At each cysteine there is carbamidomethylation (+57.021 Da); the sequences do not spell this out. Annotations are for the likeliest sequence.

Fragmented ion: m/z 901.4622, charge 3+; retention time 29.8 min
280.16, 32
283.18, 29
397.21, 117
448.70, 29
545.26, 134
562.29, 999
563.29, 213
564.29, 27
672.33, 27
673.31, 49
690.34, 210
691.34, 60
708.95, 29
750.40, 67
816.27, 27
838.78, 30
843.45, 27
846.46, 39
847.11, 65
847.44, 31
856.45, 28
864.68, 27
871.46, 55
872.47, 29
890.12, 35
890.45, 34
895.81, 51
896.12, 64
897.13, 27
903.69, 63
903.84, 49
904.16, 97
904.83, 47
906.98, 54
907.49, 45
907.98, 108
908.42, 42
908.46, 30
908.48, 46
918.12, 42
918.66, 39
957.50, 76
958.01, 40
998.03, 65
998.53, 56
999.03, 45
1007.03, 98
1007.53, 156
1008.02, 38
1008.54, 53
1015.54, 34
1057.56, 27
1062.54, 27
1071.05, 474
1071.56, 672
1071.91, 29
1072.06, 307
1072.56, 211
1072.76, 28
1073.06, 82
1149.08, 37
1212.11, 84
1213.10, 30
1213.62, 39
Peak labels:
280.16,y2+ +NF
562.29,y5+ +PGQ
690.34,y6+ +Q
890.45,y8+ +TV
750.40,b13++
871.46,b15++ +EL
957.50,b17++ +AT
1007.53,b18++ +V
1071.56,b19++ +Q
1212.11,b22++ +PGQ
545.26,y5-NH3+
672.33,y6-H2O+
673.31,y6-NH3+
1057.56,y10-NH3+
856.45,b7-NH3+
563.29,y5+ isotope
691.34,y6+ isotope
Interpretation: KQVMEEKLNATNIELATVQPGQNF (highly likely)
Mods: none; Precursor mass error: -3.6 ppm; Bond coverage: 7 of 23; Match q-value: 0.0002; Protein match: Proteasome subunit alpha type-5 (PSMA5, P28066); Position in protein: 203-226; Neutral mass: 2701.365 Da

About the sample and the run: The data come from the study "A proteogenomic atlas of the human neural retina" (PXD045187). organism=Homo sapiens. Experimental condition: material: neural retina; clinical group: healthy (no visual impairment). The proteins had been digested by chymotrypsin. Mass spectrometer: timsTOF Pro 2. Fragments were measured at unit resolution, so match them within 0.5 m/z.